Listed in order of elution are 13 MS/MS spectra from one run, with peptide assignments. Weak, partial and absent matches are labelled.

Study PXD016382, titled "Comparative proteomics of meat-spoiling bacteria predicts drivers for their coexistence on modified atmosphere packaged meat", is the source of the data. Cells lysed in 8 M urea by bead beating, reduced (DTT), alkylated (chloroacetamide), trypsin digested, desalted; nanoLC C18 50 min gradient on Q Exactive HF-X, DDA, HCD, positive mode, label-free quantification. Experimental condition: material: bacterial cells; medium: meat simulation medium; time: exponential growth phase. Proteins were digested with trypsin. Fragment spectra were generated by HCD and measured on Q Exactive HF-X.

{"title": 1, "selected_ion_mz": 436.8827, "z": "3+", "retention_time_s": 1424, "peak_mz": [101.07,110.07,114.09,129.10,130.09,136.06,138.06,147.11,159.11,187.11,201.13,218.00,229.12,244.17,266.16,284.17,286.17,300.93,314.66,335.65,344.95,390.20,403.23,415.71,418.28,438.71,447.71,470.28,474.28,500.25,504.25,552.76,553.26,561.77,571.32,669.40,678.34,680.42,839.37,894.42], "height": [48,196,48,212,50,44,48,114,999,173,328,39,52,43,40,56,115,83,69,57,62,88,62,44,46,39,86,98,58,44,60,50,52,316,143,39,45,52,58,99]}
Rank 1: SVDIDTHQEHK
Match confidence: high
Other possibilities: none
Molecular formula: C54H85N17O21
Explained intensity: 71%
Order not shown by the fragments: S1-V2, H7-E9
Fragment matches:
m/z 147.11: y1
m/z 284.17: y2
m/z 678.34: y5
m/z 390.20: y6 2+
m/z 894.42: y7
m/z 447.71: y7 2+
m/z 504.25: y8 2+
m/z 561.77: y9 2+
m/z 187.11: b2
m/z 129.10: y1-H2O
m/z 130.09: y1-NH3
m/z 266.16: y2-H2O
m/z 438.71: y7-H2O 2+
m/z 552.76: y9-H2O 2+
m/z 159.11: a2
m/z 201.13: DI-CO internal
m/z 229.12: DI internal
m/z 101.07: immonium Q
m/z 110.07: immonium H
m/z 553.26: y9-H2O 2+ M+1

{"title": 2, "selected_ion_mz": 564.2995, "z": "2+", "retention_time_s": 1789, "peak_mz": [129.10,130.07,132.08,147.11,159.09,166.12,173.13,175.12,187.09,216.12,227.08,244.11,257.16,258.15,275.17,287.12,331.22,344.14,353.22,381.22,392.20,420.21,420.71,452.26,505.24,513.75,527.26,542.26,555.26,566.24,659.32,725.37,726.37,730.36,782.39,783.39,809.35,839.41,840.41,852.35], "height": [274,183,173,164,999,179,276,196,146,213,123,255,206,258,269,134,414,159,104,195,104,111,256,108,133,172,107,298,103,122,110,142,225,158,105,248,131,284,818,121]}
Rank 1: (-17.03)-QAVVATEDRR
Match confidence: fairly high
Other possibilities: none
Molecular formula: C46H78N16O17
Explained intensity: 13%
Order not shown by the fragments: Q1-V4, T6-D8
Fragment matches:
m/z 175.12: y1
m/z 331.22: y2
m/z 381.22: b4
m/z 452.26: b5
m/z 659.32: y5-NH3
m/z 730.36: y6-NH3

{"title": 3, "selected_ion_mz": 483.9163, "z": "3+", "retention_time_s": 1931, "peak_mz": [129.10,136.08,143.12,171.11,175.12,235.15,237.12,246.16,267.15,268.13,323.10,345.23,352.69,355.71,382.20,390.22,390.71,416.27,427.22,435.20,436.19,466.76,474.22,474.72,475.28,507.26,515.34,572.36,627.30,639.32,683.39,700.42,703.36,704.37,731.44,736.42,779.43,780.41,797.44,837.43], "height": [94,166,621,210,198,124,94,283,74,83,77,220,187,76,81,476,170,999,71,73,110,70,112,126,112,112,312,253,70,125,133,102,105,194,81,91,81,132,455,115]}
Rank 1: THLM(+15.99)QAIGNAYSK
Match confidence: low
Other possibilities: none
Fragment matches:
m/z 639.32: y6
m/z 627.30: b5
m/z 129.10: y1-H2O
m/z 136.08: immonium Y

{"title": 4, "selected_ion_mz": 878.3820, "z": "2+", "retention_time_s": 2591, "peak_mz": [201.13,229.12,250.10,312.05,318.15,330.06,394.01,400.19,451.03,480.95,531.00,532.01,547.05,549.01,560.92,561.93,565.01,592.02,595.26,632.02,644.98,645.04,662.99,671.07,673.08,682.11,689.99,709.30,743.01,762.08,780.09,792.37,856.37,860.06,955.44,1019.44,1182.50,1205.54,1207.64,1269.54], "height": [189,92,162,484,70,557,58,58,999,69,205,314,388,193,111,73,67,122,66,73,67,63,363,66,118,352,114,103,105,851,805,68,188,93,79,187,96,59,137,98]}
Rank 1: DLNGSSYYFNSM(+15.99)GER
Match confidence: fairly high
Other possibilities: none
Molecular formula: C74H106N20O28S
Explained intensity: 15%
Order not shown by the fragments: D1-L2, N3-G4, S11-R15
Fragment matches:
m/z 595.26: y5
m/z 709.30: y6
m/z 856.37: y7
m/z 1019.44: y8
m/z 1182.50: y9
m/z 1269.54: y10
m/z 229.12: b2
m/z 400.19: b4
m/z 792.37: y7-CH4SO
m/z 955.44: y8-CH4SO
m/z 1205.54: y10-CH4SO
m/z 201.13: a2

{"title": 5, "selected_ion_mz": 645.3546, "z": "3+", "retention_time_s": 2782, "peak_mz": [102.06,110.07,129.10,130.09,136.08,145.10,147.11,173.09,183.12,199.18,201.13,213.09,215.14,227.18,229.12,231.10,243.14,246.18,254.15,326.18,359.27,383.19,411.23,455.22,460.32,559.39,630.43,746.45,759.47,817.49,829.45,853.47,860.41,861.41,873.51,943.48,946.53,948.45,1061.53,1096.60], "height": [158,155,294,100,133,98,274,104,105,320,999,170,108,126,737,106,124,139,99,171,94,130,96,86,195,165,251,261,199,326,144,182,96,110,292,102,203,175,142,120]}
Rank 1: VEAEKNYNLNEAVTLVK
Match confidence: high
Other possibilities: none
Molecular formula: C85H140N22O29
Explained intensity: 59%
Order not shown by the fragments: V1-E2, A3-N8
Fragment matches:
m/z 147.11: y1
m/z 246.18: y2
m/z 359.27: y3
m/z 460.32: y4
m/z 559.39: y5
m/z 630.43: y6
m/z 759.47: y7
m/z 873.51: y8
m/z 853.47: y15 2+
m/z 229.12: b2
m/z 948.45: b8
m/z 1061.53: b9
m/z 129.10: y1-H2O
m/z 130.09: y1-NH3
m/z 201.13: a2
m/z 215.14: TL internal
m/z 102.06: immonium E
m/z 136.08: immonium Y
Likely co-fragmented peptide: ETLEATGASVALK/2 at m/z 645.36, with b2 231.10, y8 746.45, y9 817.49, b9 860.41, y10 946.53

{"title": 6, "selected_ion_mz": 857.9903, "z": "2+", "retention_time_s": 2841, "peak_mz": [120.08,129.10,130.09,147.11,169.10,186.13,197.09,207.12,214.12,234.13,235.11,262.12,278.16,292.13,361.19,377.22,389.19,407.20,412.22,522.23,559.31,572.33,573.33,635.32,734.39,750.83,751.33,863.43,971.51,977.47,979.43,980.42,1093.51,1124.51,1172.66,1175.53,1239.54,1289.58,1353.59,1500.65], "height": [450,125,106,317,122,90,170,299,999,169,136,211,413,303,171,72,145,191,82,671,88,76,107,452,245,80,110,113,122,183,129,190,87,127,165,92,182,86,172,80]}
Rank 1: INTTITTAQLVHFQK
Match confidence: low
Other possibilities: none
Fragment matches:
m/z 147.11: y1
m/z 559.31: y4
m/z 1172.66: y10
m/z 130.09: y1-NH3
m/z 412.22: b4-H2O
m/z 120.08: immonium F

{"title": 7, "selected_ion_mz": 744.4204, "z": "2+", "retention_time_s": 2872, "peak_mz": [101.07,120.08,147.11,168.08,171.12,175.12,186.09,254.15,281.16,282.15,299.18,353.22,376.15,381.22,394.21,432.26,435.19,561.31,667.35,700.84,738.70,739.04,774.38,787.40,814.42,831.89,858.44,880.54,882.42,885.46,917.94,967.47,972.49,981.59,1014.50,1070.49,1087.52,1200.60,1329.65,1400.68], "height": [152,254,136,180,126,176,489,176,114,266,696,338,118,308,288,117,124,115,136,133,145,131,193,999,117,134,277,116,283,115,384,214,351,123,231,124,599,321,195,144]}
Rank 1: YTELTHLEILQK
Match confidence: fairly high
Other possibilities: none
Molecular formula: C68H110N16O21
Explained intensity: 8%
Order not shown by the fragments: Y1-L4, H6-L7, E8-Q11
Fragment matches:
m/z 147.11: y1
m/z 880.54: y7
m/z 981.59: y8
m/z 858.44: b7
m/z 376.15: b3-H2O

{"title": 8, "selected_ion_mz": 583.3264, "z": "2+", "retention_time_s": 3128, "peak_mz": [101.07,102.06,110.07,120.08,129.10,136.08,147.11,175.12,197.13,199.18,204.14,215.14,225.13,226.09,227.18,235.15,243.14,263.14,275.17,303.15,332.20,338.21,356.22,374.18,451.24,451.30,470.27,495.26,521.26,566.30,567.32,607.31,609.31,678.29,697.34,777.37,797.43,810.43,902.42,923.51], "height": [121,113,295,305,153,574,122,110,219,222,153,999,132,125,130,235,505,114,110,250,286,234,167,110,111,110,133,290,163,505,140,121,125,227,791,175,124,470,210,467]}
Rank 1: EILLMAYGAGK
Match confidence: high
Other possibilities: none
Molecular formula: C53H88N12O15S
Explained intensity: 66%
Order not shown by the fragments: E1-I2
Fragment matches:
m/z 147.11: y1
m/z 204.14: y2
m/z 275.17: y3
m/z 332.20: y4
m/z 495.26: y5
m/z 566.30: y6
m/z 697.34: y7
m/z 810.43: y8
m/z 923.51: y9
m/z 243.14: b2
m/z 356.22: b3
m/z 129.10: y1-H2O
m/z 225.13: b2-H2O
m/z 338.21: b3-H2O
m/z 451.30: b4-H2O
m/z 102.06: a1
m/z 215.14: a2
m/z 199.18: IL-CO internal
m/z 227.18: IL internal
m/z 136.08: immonium Y

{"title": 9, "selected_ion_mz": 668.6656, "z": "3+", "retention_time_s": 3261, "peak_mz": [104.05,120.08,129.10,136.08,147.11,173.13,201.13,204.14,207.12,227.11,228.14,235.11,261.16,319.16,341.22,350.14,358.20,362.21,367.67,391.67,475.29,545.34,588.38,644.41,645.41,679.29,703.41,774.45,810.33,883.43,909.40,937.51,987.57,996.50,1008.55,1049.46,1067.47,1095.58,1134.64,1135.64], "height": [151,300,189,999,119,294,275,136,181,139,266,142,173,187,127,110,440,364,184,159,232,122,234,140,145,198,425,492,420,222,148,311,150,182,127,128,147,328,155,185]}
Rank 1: YTHYNMVSAYADLLTNK
Match confidence: high
Other possibilities: none
Molecular formula: C90H134N22O28S
Explained intensity: 60%
Order not shown by the fragments: Y1-N5
Fragment matches:
m/z 147.11: y1
m/z 261.16: y2
m/z 362.21: y3
m/z 475.29: y4
m/z 588.38: y5
m/z 703.41: y6
m/z 774.45: y7
m/z 937.51: y8
m/z 1008.55: y9
m/z 1095.58: y10
m/z 679.29: b5
m/z 810.33: b6
m/z 909.40: b7
m/z 1067.47: b9
m/z 129.10: y1-H2O
m/z 1049.46: b9-H2O
m/z 207.12: AY-CO internal
m/z 235.11: AY internal
m/z 350.14: YAD internal
m/z 104.05: immonium M
m/z 136.08: immonium Y

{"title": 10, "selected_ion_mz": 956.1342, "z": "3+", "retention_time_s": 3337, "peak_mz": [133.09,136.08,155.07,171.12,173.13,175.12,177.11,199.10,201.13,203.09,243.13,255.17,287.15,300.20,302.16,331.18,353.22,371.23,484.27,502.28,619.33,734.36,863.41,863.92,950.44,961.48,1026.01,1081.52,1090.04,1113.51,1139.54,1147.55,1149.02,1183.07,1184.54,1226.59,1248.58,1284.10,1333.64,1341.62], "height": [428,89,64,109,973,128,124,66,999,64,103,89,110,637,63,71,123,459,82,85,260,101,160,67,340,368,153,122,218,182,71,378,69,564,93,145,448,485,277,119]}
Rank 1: SIVAMADQEPVRVEDLYSEDAMLER
Match confidence: high
Other possibilities: none
Molecular formula: C121H196N32O44S2
Explained intensity: 86%
Order not shown by the fragments: S1-I2, P10-E14, A21-E24
Fragment matches:
m/z 175.12: y1
m/z 619.33: y5
m/z 734.36: y6
m/z 863.41: y7
m/z 950.44: y8
m/z 1113.51: y9
m/z 1226.59: y10
m/z 1341.62: y11
m/z 961.48: y16 2+
m/z 1026.01: y17 2+
m/z 1090.04: y18 2+
m/z 1147.55: y19 2+
m/z 1183.07: y20 2+
m/z 1248.58: y21 2+
m/z 1284.10: y22 2+
m/z 1333.64: y23 2+
m/z 201.13: b2
m/z 300.20: b3
m/z 371.23: b4
m/z 502.28: b5
m/z 1081.52: y18-NH3 2+
m/z 353.22: b4-H2O
m/z 484.27: b5-H2O
m/z 173.13: a2
m/z 171.12: VA internal
m/z 203.09: AM internal
m/z 302.16: VAM internal
m/z 136.08: immonium Y

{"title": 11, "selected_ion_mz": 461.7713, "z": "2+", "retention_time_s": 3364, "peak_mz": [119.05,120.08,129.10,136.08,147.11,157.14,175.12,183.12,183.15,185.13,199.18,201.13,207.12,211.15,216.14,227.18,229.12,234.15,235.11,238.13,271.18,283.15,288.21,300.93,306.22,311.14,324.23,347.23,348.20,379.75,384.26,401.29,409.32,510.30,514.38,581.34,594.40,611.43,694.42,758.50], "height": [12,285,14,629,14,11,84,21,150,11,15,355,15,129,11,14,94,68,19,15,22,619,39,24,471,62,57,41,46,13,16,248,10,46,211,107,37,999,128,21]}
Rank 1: DLLAYLSK
Match confidence: high
Other possibilities: none
Molecular formula: C43H71N9O13
Explained intensity: 30%
Order not shown by the fragments: D1-L2
Fragment matches:
m/z 147.11: y1
m/z 234.15: y2
m/z 347.23: y3
m/z 510.30: y4
m/z 581.34: y5
m/z 694.42: y6
m/z 229.12: b2
m/z 129.10: y1-H2O
m/z 216.14: y2-H2O
m/z 201.13: a2
m/z 348.20: LAY internal
m/z 136.08: immonium Y

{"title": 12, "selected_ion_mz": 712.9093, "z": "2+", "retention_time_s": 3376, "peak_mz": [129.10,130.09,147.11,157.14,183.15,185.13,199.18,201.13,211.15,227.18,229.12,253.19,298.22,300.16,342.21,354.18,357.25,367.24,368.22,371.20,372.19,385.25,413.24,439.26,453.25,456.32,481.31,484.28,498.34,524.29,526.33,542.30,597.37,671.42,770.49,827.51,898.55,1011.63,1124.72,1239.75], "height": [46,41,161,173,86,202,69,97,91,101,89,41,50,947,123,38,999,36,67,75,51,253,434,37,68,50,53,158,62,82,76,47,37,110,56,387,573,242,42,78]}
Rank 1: SLQVLHDILMAGK
Match confidence: low
Other possibilities: none
Fragment matches:
m/z 147.11: y1
m/z 201.13: b2
m/z 130.09: y1-NH3

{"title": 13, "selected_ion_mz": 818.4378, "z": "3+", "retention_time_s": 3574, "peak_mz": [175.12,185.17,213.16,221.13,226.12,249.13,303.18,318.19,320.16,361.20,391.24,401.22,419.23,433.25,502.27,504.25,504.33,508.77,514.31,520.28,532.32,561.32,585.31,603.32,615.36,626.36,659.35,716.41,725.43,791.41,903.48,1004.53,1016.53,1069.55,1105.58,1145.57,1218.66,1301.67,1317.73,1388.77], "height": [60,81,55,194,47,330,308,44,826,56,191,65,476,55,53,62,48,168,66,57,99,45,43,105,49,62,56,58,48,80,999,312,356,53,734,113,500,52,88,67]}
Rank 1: VLDGAVAVLDGAAGVEPQTETVWR
Match confidence: fairly high
Other possibilities: none
Molecular formula: C108H173N29O36
Explained intensity: 16%
Order not shown by the fragments: V1-L2, D3-A7, L9-A13, G14-V15, P17-Q18, T19-E20, T21-V22
Fragment matches:
m/z 175.12: y1
m/z 361.20: y2
m/z 561.32: y4
m/z 791.41: y6
m/z 1016.53: y8
m/z 508.77: y8 2+
m/z 1145.57: y9
m/z 1301.67: y11
m/z 213.16: b2
m/z 626.36: b7
m/z 725.43: b8
m/z 185.17: a2
Likely co-fragmented peptide: TFAVITTPFGALDQR/2 at m/z 818.95, with b2 249.13, y2 303.18, b3 320.16, b4 419.23, b5 532.32, y6 659.35, y8 903.48, y9 1004.53, y10 1105.58, y11 1218.66, y12 1317.73, y13 1388.77